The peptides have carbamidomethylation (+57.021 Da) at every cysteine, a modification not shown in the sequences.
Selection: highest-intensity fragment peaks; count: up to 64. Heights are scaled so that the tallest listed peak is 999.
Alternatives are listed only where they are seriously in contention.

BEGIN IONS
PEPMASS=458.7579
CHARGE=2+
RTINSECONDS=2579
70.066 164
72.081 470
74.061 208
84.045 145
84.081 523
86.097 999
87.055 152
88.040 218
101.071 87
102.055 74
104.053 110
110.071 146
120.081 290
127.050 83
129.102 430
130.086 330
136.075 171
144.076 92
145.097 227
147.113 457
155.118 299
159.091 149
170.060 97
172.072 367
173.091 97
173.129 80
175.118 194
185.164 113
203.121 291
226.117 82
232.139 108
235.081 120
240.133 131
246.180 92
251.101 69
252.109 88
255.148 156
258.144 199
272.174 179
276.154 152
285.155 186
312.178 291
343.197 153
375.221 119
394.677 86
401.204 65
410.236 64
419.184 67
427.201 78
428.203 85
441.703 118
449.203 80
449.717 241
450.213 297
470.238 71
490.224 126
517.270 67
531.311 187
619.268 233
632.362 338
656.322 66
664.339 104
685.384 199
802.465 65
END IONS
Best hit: NGLTGVVEK
Estimated confidence: 0.99
Could also be: -
Modified residues: none | Molecular formula: C39H69N11O14 | Calculated monoisotopic mass: 915.5025 Da | Share of listed intensity explained: 46% | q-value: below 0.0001 | Protein match: DUF2187 domain-containing protein (BATR1942_04655, A0ABM5LVB8) | Taxon: Bacillus atrophaeus | Measured neutral mass: 915.501 Da
Interpreted peaks:
- 72.081: imm V
- 74.061: imm T
- 84.045: imm E-H2O
- 84.081: imm K-NH3
- 86.097: imm L/I
- 87.055: a1
- 102.055: imm E
- 129.102: y1-H2O
- 130.086: y1-NH3
- 144.076: a2
- 147.113: y1
- 172.072: b2
- 258.144: y2-H2O
- 276.154: y2
- 285.155: b3
- 375.221: y3
- 531.311: y5
- 632.362: y6
- 802.465: y8

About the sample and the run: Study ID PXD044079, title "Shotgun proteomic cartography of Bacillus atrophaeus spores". Sampled organism(s): Bacillus atrophaeus ATCC 9372. Recorded for this sample: strain: ATCC 9372; material: spores; extract: SDS-PAGE single band, trypsin digest. Proteins were digested with trypsin. Instrument: Q Exactive HF.